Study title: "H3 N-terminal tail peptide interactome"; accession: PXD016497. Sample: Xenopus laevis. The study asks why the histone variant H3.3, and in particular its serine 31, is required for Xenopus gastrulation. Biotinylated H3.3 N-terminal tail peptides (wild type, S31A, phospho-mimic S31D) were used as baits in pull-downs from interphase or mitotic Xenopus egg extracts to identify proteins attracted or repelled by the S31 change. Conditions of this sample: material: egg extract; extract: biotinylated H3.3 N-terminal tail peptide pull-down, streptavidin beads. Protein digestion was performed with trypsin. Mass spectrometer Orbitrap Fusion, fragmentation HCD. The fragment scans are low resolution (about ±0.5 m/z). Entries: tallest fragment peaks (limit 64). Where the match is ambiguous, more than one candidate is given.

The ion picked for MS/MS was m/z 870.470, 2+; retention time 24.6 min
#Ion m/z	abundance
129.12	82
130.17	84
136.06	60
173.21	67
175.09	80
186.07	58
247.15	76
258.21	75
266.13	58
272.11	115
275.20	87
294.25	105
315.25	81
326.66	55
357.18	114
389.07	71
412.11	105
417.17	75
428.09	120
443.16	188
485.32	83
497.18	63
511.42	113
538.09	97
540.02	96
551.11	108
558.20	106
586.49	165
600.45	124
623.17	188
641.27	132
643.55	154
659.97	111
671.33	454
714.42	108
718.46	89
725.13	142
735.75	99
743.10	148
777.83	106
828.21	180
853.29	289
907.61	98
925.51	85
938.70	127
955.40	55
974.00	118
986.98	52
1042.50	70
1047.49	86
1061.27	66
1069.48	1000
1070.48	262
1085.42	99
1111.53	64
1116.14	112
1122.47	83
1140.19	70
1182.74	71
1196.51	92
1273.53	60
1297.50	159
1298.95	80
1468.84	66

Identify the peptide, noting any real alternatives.
#1 KGEKDIPGLTDNTVPR - near certain, 99%

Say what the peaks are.
* 175.09 = y_1
* 186.07 = b_2
* 272.11 = y_2
* 315.25 = b_3
* 443.16 = b_4
* 558.20 = b_5
* 671.33 = b_6
* 777.83 = y_14++
* 955.40 = y_9-NH3
* 1069.48 = y_10
* 1070.48 = y_10 isotope
* 1182.74 = y_11
* 1297.50 = y_12
* 1468.84 = b_14

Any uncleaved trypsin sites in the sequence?
Yes; the enzyme missed 2, after K1 and K4.

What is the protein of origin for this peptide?
Small ribosomal subunit protein eS6 (rps6, P39017), residues 116 to 131 (other genes whose proteins hold it: 1).